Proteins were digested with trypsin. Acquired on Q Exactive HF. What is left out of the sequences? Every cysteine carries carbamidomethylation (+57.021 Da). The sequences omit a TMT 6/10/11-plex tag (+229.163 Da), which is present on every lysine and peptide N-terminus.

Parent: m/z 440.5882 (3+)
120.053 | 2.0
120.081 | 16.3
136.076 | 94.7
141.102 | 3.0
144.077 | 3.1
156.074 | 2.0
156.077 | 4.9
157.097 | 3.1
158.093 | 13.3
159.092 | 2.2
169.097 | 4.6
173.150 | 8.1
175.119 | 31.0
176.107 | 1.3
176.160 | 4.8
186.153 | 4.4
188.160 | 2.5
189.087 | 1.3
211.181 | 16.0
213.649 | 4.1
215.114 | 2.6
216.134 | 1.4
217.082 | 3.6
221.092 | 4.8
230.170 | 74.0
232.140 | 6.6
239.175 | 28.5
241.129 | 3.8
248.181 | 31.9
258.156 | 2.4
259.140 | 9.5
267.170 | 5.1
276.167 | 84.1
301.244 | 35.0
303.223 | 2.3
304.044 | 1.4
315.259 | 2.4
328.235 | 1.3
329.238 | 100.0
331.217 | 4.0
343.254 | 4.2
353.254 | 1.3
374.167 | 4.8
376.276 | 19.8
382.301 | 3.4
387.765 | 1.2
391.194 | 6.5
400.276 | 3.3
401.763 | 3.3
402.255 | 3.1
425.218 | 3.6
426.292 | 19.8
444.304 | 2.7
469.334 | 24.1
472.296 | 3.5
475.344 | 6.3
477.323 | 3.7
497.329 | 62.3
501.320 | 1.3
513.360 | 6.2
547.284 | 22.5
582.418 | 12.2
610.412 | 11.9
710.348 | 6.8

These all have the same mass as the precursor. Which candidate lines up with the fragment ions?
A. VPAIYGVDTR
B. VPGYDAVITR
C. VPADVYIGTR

Candidate A, VPAIYGVDTR. The b and y ions that match come to 9 for A, 4 for B and 5 for C.

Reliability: 99%
Peaks accounted for:
175.119	y1
276.167	y2
391.194	y3
547.284	y5
710.348	y6
329.238	b1
426.292	b2
497.329	b3
610.412	b4
158.093	y1-17
258.156	y2-18
259.140	y2-17
374.167	y3-17
301.244	a1
469.334	a3
582.418	a4
141.102	internal-PA-28
157.097	internal-GV
169.097	internal-PA
189.087	internal-DT-28
217.082	internal-DT
221.092	internal-YG
136.076	immonium Y
230.170	whole tag